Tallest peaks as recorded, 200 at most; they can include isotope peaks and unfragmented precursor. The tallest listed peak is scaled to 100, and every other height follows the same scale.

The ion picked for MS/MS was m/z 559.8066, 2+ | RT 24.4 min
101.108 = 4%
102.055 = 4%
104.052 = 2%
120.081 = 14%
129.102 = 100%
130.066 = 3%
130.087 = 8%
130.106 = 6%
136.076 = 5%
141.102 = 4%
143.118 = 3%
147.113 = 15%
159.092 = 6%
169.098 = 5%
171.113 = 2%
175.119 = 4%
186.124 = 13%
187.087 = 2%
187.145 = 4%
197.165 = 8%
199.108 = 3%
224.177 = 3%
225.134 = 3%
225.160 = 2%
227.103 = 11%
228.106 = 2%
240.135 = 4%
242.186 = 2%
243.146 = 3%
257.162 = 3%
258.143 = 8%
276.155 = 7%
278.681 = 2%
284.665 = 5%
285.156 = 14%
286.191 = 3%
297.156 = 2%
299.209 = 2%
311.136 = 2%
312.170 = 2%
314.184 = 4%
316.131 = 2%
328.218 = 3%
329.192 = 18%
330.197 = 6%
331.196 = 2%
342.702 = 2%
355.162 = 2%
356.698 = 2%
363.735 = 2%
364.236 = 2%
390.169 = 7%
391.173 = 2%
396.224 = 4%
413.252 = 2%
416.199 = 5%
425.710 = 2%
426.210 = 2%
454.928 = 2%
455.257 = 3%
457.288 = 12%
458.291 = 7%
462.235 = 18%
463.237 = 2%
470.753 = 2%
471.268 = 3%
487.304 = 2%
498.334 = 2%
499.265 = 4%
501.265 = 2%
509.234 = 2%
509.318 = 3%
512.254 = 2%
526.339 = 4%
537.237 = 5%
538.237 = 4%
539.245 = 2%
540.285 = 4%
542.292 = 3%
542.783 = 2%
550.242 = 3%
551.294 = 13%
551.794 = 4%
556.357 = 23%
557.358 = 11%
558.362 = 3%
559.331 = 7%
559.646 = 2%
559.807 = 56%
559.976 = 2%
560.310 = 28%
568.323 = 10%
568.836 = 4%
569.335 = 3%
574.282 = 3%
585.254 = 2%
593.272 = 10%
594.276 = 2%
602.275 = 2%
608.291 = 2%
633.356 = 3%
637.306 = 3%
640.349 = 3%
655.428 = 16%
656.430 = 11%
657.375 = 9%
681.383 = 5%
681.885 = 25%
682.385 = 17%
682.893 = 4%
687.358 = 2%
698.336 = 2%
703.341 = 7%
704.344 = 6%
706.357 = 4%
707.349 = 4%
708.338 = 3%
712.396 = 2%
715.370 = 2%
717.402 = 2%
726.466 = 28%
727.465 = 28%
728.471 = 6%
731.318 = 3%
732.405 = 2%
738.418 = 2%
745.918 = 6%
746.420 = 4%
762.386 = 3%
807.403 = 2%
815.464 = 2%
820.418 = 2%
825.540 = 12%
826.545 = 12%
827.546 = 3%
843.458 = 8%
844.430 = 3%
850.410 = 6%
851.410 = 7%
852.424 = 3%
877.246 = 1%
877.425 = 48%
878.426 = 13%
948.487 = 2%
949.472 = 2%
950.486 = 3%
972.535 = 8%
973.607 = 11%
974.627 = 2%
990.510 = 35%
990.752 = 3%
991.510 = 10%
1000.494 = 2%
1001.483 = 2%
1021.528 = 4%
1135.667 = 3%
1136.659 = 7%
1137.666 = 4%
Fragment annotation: 101.108: a1+, 102.055: imm. E, 104.052: imm. M, 129.102: y1-H2O+, 130.087: y1-NH3+, 130.106: y1-H2O+ M+1, 147.113: y1+, 159.092: imm. W, 224.177: b2-H2O+, 225.160: b2-NH3+, 242.186: b2+, 258.143: y2-H2O+, 276.155: y2+, 285.156: internal LGN, 299.209: b3+, 329.192: b6++, 396.224: b4-NH3+, 413.252: b4+, 416.199: internal GNIM, 462.235: y3+, 463.237: y3+ M+1, 509.318: b5-NH3+, 526.339: b5+, 551.294: precursor-NH3++, 551.794: precursor-NH3++ M+1, 559.807: precursor++, 560.310: precursor++ M+1, 593.272: y4+, 594.276: y4+ M+1, 640.349: b6-NH3+, 657.375: b6+, 706.357: y5+, 815.464: a7+, 843.458: b7+, 877.425: y7+, 878.426: y7+ M+1, 990.510: y8+, 991.510: y8+ M+1
Rank 1: KLGNIMWEK
P(correct): 99%
Chemical formula: C51H83N13O13S | Error: +2.9 ppm | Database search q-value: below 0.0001 | From protein: succinate dehydrogenase (Celly_1407, F0RHX0) | Residues: 534-542 | Organism: Cellulophaga lytica | Precursor neutral mass: 1117.599 Da | Stretches of unproven order: none
Probably co-isolated: GKGAPEYFVAVVKPGR, 3+, precursor 558.98. Ions: 175.119: y1+, 186.124: b2+, 243.146: b3+, 314.184: b4+, 457.288: y4+, 556.357: y5+, 655.428: y6+, 703.341: b7+, 726.466: y7+, 850.410: b8+, 949.472: b9+, 1135.667: y10+

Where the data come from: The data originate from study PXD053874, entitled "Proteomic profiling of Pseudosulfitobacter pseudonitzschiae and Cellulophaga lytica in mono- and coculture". Species in the dataset: Cellulophaga lytica and Pseudosulfitobacter pseudonitzschiae. Sample details: material: cells from agar colonies; medium: RMAR agar (1.2% agar). Peptides were produced with trypsin as the protease. The mass spectrometer used was Orbitrap Exploris 480, with HCD as the fragmentation method.